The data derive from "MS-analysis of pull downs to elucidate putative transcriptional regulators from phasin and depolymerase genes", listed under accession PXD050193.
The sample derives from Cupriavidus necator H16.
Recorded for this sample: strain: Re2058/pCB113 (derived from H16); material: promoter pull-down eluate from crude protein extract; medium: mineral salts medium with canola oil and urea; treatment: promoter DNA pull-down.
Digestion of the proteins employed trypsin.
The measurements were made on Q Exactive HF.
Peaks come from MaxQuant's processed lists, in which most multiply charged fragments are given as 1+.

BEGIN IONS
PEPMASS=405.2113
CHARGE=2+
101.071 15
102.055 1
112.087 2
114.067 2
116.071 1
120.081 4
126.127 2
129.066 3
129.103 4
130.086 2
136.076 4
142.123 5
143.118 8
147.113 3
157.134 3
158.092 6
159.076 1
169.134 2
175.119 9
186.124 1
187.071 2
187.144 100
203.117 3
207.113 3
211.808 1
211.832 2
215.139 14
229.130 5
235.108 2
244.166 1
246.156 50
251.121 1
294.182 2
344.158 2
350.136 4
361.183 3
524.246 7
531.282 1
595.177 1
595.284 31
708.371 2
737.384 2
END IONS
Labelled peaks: 175.119 is y1 +R, 246.156 is y2 +A, 361.183 is y3 +D, 524.246 is y4 +Y, 595.284 is y5 +A, 708.371 is y6 +L, 215.139 is b2 +TL, 158.092 is y1-NH3, 229.130 is y2-NH3, 344.158 is y3-NH3, 187.144 is a2, 159.076 is internal DA-CO, 187.071 is internal DA, 207.113 is internal AY-CO, 235.108 is internal AY, 350.136 is internal AYD, 112.087 is imm. R-NH3, 136.076 is imm. Y
Sequence: TLAYDAR
ID confidence: firm
Mass error: +0.2 ppm
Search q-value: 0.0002
Protein match: ABC-type transporter, periplasmic component: HAAT family (H16_A3630, Q0K5N4)
Organism: Cupriavidus necator
Neutral mass: 808.408 Da
Residues whose order the peaks leave open: none